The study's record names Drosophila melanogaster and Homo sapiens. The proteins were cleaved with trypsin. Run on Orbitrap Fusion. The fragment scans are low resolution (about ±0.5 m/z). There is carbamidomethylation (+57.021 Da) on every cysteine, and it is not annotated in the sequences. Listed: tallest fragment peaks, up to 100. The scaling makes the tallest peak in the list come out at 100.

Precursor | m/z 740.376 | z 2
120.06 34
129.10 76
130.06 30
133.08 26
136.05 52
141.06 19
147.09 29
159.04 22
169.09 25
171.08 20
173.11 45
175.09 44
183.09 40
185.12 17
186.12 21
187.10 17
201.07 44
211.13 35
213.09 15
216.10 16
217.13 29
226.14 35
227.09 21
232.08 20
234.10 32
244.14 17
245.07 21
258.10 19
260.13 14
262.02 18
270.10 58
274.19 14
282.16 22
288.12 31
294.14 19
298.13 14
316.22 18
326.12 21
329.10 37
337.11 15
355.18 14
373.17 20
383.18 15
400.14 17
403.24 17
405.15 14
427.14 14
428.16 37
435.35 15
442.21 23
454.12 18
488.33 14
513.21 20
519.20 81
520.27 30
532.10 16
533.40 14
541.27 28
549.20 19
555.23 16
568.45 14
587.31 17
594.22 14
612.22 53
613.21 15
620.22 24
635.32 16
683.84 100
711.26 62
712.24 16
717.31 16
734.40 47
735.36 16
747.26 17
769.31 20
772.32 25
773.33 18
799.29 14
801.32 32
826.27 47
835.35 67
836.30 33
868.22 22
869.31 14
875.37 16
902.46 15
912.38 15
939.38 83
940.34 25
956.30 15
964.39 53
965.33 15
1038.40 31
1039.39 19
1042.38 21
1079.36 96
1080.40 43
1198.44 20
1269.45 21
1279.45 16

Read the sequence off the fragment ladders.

The precursor has m/z 740.376 and charge 2+, which gives a neutral mass of 1478.737 Da.

y-ion ladder, read starting at the C-terminus, from H2O plus a proton (19.018):
y1 147.09: +128.07 = K/Q
y2 234.10: +87.01 = S
y4 454.12: +220.02 = possibly G + Y (order not shown)
y5 555.23: +101.11 = T
y6 612.22: +56.99 = G
y7 711.26: +99.04 = V
y8 826.27: +115.01 = D
y9 939.38: +113.11 = L/I
y10 1038.40: +99.02 = V
y11 1198.44: +160.04 = C(+57.02)
y12 1269.45: +71.01 = A
From the final y ion to the full peptide (MH+): 210.29 = possibly L/I + P (order not shown)

Here is the b series, read from the N-terminus and starting from a proton (1.007):
b2 211.13: +210.12 = possibly L/I + P (order not shown)
b3 282.16: +71.03 = A
b4 442.21: +160.05 = C(+57.02)
b5 541.27: +99.06 = V
b7 769.31: +228.04 = possibly D + L/I, or E + V, or M + P, or N + N (order not shown)

So far the sequence reads {210.12}ACVLDVGT{220.02}S(K/Q), with masses in place of the unread parts. L stands for leucine or isoleucine, which have the same mass.

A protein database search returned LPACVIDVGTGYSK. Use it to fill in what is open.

210.12: LP, 210.137 by calculation
220.02: GY, 220.085 by calculation
The peptide's calculated mass is 1478.744 Da.

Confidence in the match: 0.99
Assigned peaks: y1 = 147.09; y2 = 234.10; y4 = 454.12; y5 = 555.23; y6 = 612.22; y7 = 711.26; y8 = 826.27; y9 = 939.38; y10 = 1038.40; y11 = 1198.44; y12 = 1269.45; y12^2+ = 635.32; y13^2+ = 683.84; b2 = 211.13; b3 = 282.16; b4 = 442.21; b5 = 541.27; b7 = 769.31; y1-18 = 129.10; y2-18 = 216.10; y6-18 = 594.22; a2 = 183.09; a5 = 513.21; imm Y = 136.05; y6 isotope = 613.21; y7 isotope = 712.24; y9 isotope = 940.34; y10 isotope = 1039.39